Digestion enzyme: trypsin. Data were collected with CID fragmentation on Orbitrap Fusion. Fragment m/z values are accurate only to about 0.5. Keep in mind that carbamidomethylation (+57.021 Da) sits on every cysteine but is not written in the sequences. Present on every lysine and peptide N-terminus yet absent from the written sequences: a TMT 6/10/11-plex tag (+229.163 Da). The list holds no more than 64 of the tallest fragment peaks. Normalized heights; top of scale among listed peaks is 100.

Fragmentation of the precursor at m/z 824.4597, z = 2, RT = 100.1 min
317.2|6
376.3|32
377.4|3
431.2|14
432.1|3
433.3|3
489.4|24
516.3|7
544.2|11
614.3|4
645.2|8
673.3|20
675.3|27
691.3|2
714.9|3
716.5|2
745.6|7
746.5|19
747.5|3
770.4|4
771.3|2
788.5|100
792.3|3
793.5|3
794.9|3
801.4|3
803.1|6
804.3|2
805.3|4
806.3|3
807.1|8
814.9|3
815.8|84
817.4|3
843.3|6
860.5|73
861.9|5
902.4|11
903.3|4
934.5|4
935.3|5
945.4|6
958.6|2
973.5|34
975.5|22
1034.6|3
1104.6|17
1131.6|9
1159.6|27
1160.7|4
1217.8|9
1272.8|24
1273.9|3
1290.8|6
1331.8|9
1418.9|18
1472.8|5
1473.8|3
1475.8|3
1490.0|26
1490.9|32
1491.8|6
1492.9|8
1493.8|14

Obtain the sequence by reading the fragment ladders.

In neutral form, the 2+ precursor at m/z 824.4597 has a mass of 1646.905 Da.

Stepping through the y ions from the C-terminus, beginning from water plus a proton (19.018):
y1 376.3: +357.3 = K(+229.16)
y2 489.4: +113.1 = L/I
y3 675.3: +185.9 = W
y4 746.5: +71.2 = A
y5 860.5: +114.0 = N
y6 975.5: +115.0 = D
y7 1104.6: +129.1 = E
y8 1217.8: +113.2 = L/I
y9 1331.8: +114.0 = N
From the last y ion to the whole peptide (MH+): 316.1 = S with the terminal +229.16

For the b series, read from the N-terminus and start from a proton (1.007):
b1 317.2: +316.2 = S with the terminal +229.16
b2 431.2: +114.0 = N
b3 544.2: +113.0 = L/I
b4 673.3: +129.1 = E
b5 788.5: +115.2 = D
b6 902.4: +113.9 = N
b7 973.5: +71.1 = A
b8 1159.6: +186.1 = W
b9 1272.8: +113.2 = L/I
Delta mass, final b ion to full peptide (MH+ minus water): 357.1 = K(+229.16)

The peptide assignment is SNLEDNAWLK, for which the calculated mass is 1646.903 Da. The ladders do not distinguish L from I.

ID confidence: almost certain
Matched peaks: b5+ = 788.5, p-H2O++ = 815.8, y5+ = 860.5, b7+ = 973.5, y1+ = 376.3, y3+ = 675.3, b8+ = 1159.6, b9+ = 1272.8, y2+ = 489.4, y6+ = 975.5, b4+ = 673.3, y4+ = 746.5, y7+ = 1104.6, b2+ = 431.2, b3+ = 544.2, b6+ = 902.4, y8+ = 1217.8, a8+ = 1131.6, y9+ = 1331.8, a3+ = 516.3, b1+ = 317.2, a7+ = 945.4, b8+ isotope = 1160.7, b5-H2O+ = 770.4, b6+ isotope = 903.3, b9+ isotope = 1273.9, y1+ isotope = 377.4, b2+ isotope = 432.1, y4+ isotope = 747.5, y6-NH3+ = 958.6